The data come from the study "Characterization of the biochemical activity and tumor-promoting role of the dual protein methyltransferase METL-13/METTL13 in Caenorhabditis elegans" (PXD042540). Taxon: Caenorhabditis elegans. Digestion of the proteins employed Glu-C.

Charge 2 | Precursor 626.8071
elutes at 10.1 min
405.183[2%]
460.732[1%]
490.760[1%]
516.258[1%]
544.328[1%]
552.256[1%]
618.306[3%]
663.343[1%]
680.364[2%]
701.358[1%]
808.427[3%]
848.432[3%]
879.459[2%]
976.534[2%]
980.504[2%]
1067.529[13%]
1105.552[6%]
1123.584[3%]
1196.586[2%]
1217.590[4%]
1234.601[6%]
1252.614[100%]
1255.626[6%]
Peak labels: 552.256 (y_4) | 680.364 (y_5) | 808.427 (y_6) | 879.459 (y_7) | 980.504 (y_8) | 490.760 (y_8²⁺) | 1067.529 (y_9) | 701.358 (b_7) | 848.432 (b_8) | 976.534 (b_9) | 1105.552 (b_10) | 663.343 (y_5-NH3) | 618.306 (precursor-NH3²⁺) | 1252.614 (precursor)
Interpretation: GQSTAQKFKEE
Chance of being right: 0.99
Not ruled out: none
Theoretical neutral mass: 1251.6095 Da; Matched intensity: 84%; Protein: Early ELOngation arrest (eelo-1, Q9BKQ7); Protein's organism: Caenorhabditis elegans